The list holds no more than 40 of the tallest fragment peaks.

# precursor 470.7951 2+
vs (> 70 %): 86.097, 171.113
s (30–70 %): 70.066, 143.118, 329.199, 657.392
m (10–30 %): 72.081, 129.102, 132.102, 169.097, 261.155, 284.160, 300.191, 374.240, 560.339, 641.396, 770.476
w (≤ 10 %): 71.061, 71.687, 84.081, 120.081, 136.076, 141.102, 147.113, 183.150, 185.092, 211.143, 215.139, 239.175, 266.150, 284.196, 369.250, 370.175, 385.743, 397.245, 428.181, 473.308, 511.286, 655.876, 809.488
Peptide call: VAGSKVVPAL (favoured, 80%)
Measured neutral mass: 939.576 Da
What each peak is: 70.066 [imm(P)]; 72.081 [imm(V)]; 84.081 [imm(K-NH3)]; 86.097 [imm(L/I)]; 132.102 [y1]; 141.102 [internal PA-CO]; 143.118 [a2]; 169.097 [internal PA]; 171.113 [b2]; 300.191 [y3]; 385.743 [y8++]; 641.396 [b7]; 770.476 [y8]; 809.488 [b9]

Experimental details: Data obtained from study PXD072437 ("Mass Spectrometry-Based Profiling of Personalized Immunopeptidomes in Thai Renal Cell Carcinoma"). Species sampled: Homo sapiens. The sample: material: kidney tumour tissue; clinical group: renal cell carcinoma; extract: HLA class I immunopeptides (W6/32 immunoprecipitation); fraction: 3. Peptides analyzed as is, no protease digest. MS instrument: Q Exactive HF.